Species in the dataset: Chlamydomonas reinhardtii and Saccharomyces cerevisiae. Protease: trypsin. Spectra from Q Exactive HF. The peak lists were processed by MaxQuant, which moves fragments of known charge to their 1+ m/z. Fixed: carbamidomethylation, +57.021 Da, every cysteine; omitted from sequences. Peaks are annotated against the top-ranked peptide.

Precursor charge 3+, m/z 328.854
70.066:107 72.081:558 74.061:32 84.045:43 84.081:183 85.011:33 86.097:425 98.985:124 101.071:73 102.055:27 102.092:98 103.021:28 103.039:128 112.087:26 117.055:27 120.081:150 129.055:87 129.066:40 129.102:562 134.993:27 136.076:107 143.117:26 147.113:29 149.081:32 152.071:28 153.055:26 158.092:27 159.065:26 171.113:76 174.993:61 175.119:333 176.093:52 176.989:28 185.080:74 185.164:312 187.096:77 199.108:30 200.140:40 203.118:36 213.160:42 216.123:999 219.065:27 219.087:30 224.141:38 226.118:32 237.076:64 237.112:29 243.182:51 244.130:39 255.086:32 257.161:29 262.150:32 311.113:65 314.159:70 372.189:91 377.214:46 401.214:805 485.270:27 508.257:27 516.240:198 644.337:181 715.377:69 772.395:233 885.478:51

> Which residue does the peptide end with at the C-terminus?
That is arginine (R).

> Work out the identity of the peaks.
175.119  y(1)
401.214  y(3)
516.240  y(4)
644.337  y(5)
715.377  y(6)
772.395  y(7)
885.478  y(8)
213.160  b(2)
158.092  y(1)-NH3
314.159  y(5)-NH3++
185.164  a(2)
101.071  internal GA-CO
129.066  internal GA
143.117  internal LG-CO
171.113  internal LG
200.140  internal AK
244.130  internal KD
257.161  internal GAK
372.189  internal GAKD
70.066  Imm-P
72.081  Imm-V
84.045  Imm-E-H2O
84.081  Imm-K-NH3
86.097  Imm-L/I
102.055  Imm-E
112.087  Imm-R-NH3

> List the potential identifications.
1. VLGAKDPER, firm, 99%

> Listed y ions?
y1, y3, y4, y5, y6, y7 and y8.

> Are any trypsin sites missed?
Missed after K5; count 1.

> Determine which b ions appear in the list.
b2.